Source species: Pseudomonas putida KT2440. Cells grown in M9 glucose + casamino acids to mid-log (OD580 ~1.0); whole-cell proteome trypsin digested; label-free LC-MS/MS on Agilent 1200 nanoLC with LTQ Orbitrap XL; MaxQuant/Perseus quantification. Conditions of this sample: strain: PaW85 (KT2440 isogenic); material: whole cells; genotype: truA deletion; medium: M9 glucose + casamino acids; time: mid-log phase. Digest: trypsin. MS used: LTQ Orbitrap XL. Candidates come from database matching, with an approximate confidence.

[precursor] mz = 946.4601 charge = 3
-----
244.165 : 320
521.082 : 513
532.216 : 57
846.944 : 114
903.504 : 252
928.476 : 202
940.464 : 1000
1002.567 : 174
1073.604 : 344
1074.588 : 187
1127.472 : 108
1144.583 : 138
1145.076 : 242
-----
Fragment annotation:
mz,ion
903.504,y7
1002.567,y8 +V
1073.604,y9 +A
846.944,y14²⁺
928.476,y15²⁺ +Y
1144.583,y19²⁺
532.216,b5-H2O
1127.472,b10-H2O
940.464,precursor-H2O³⁺
1145.076,y19²⁺ isotope
Suggested sequence: EPDAHGFIDYPQQEHAVWNTLITR
Certainty: highly likely, 90%
Formula: C128H185N35O39 | Backbone bonds with an ion: 6 of 23 | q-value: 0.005 | Protein: Phenylalanine-4-hydroxylase (phhA, Q88EH3) | Protein positions: 10-33 | Precursor neutral mass: 2836.358 Da